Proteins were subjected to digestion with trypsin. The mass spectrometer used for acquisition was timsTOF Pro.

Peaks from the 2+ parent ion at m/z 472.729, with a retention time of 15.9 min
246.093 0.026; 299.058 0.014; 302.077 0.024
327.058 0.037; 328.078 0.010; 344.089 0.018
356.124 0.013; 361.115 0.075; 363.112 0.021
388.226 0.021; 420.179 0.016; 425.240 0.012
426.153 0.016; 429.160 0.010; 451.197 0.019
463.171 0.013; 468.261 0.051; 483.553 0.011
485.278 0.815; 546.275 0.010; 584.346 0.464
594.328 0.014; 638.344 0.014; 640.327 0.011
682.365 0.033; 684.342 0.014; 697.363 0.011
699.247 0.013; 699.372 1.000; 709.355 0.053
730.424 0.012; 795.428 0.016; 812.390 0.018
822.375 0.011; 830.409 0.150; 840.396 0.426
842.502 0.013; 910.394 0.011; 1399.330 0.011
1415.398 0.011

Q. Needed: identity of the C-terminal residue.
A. Arginine, symbol R.

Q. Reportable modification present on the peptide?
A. The answer is no.

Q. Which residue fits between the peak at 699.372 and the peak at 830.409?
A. The difference is 131.037, which corresponds to methionine (M), residue mass 131.040.

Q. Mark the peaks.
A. 344.089 is b3-NH3 | 361.115 is b3 | 388.226 is y3 | 485.278 is y4 | 584.346 is y5 | 699.372 is y6 | 830.409 is y7

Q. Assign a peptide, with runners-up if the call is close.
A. NMDVPNVR [almost certain, 99%]

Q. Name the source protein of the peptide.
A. Eukaryotic translation initiation factor 5A (PDIGIT_LOCUS4281, A0A9W4UBJ8), residues 82 to 89.